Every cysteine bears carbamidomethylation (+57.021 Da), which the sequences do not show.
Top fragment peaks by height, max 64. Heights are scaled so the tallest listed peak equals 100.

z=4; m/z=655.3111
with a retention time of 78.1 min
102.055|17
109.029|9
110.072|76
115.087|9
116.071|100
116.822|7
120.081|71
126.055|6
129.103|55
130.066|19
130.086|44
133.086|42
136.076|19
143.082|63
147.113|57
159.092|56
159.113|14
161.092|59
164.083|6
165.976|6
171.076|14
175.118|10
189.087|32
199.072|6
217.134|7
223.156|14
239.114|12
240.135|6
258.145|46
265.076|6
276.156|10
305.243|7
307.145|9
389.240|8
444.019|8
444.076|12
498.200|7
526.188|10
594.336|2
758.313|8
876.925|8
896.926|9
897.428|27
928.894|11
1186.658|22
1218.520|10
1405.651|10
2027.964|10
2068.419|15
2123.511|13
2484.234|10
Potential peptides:
1) STNGDTHLGGDDFDNRIVEWLEK [90%]
Modifications: none
Monoisotopic mass: 2617.2045 Da
Precursor mass error: +4.1 ppm
Stretches of unproven order: S1-T2, N3-L8, G9-D14, N15-W20
Assignments: [(102.055, "E immonium"), (110.072, "H immonium"), (120.081, "F immonium"), (129.103, "y1-H2O"), (130.086, "y1-NH3"), (147.113, "y1"), (159.092, "W immonium"), (161.092, "a2"), (171.076, "b2-H2O"), (189.087, "b2"), (239.114, "internal TH"), (258.145, "y2-H2O"), (276.156, "y2"), (389.240, "y3"), (896.926, "y15²⁺"), (1186.658, "y9")]

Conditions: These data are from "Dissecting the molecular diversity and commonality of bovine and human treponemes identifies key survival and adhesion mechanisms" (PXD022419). Digestion enzyme: trypsin. The mass spectrometer was Q Exactive.